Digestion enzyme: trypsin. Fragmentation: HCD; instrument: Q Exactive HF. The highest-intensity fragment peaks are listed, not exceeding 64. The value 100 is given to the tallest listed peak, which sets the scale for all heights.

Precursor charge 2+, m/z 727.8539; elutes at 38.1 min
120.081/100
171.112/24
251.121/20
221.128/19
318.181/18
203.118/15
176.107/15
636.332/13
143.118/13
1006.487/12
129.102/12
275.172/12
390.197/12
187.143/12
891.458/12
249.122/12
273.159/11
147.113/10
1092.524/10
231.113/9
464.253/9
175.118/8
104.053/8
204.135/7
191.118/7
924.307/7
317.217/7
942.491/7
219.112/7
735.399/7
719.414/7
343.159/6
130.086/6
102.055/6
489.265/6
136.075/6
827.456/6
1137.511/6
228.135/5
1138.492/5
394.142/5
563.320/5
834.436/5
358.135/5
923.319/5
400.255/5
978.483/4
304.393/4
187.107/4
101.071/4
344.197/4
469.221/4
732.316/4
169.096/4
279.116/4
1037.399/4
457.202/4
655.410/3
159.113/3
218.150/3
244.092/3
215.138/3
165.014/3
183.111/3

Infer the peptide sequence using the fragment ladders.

Taking the precursor at m/z 727.8539 with its charge of 2+, we get a neutral mass of 1453.693 Da.

Reading the y ions from the C-terminus, with water plus a proton (19.018) as the start:
y1 147.113: +128.095 = K
y2 204.135: +57.022 = G
y3 317.217: +113.082 = L/I
y4 464.253: +147.036 = M(+15.99)
y5 563.320: +99.067 = V
y(n) 719.414: +156.094 = a gap consistent with R, or G + V
y(n) 834.436: +115.022 = a mass that would fit D
y(n) 891.458: +57.022 = G
y(n) 1006.487: +115.029 = D
From the end of the y ladder to the whole peptide (MH+): 448.21 = an unread stretch

From the N-terminus, the b series, with one proton (1.007) as its origin:
b2 171.112: +170.105 = a gap consistent with A + V, or G + L/I
b3 318.181: +147.069 = F
b(n) 1138.492: +820.311 = an unread stretch
Delta (MH+ - H2O - last b): 298.20 = an unread stretch

Between the cleavages of b 318.181 and y 1006.487, by the precursor mass: 131.04 = M

What the steps support is [170.105]FMDG[115.022][156.094]VM[Oxidation]LGK; they leave the rest open. Leu and Ile weigh the same, so both are written L.

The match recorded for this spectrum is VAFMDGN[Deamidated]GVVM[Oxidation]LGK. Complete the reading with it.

Gap 170.105 -> VA (170.106)
Gap 115.022 -> N[Deamidated] (115.027)
Gap 156.094 -> GV (156.090)
The whole peptide comes to 1453.695 Da, against 1453.693 measured.

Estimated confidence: 99%
Assignments: 104.053 M immonium; 120.081 F immonium; 129.102 y1-H2O; 130.086 y1-NH3; 143.118 a2; 147.113 y1; 171.112 b2; 187.107 y2-NH3; 191.118 internal-AF-CO; 204.135 y2; 219.112 internal-AF; 251.121 internal-FM-CO; 279.116 internal-FM; 317.217 y3; 318.181 b3; 394.142 internal-FMD; 400.255 y4-CH4SO; 464.253 y4; 563.320 y5; 655.410 y7-CH4SO; 719.414 y7; 827.456 y9-CH4SO; 834.436 y8; 891.458 y9; 942.491 y10-CH4SO; 1006.487 y10; 1138.492 b11